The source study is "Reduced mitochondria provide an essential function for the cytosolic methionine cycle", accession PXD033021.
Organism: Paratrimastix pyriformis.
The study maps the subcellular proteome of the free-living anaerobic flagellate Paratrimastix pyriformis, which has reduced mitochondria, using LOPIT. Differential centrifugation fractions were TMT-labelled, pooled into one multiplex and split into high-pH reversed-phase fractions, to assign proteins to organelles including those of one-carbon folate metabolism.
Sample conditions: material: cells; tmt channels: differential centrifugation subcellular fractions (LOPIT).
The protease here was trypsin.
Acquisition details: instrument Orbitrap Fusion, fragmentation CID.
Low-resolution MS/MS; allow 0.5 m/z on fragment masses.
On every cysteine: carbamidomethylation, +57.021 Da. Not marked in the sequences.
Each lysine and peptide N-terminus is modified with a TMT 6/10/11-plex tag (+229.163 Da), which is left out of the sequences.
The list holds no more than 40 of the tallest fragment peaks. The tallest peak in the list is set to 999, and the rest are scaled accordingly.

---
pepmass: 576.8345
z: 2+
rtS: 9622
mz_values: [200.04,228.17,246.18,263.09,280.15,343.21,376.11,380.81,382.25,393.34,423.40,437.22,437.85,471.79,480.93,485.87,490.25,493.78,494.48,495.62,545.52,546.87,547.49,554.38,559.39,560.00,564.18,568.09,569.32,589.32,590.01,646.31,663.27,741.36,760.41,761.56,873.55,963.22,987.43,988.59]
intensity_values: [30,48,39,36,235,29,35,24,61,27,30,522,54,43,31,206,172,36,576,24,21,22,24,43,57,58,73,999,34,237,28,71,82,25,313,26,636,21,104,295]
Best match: LFVGNLNF
Estimated confidence: 0.99
Calculated mass: 1151.6542 Da
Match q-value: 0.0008
Protein's organism: Paratrimastix pyriformis
Cleavage: one end was not made by the enzyme
Matched peaks:
mz,ion
263.09,y2-NH3
280.15,y2
343.21,b1
376.11,y3-NH3
490.25,b2
564.18,y5
568.09,precursor-H2O^2+
589.32,b3
646.31,b4
663.27,y6
760.41,b5
761.56,b5 M+1
873.55,b6
987.43,b7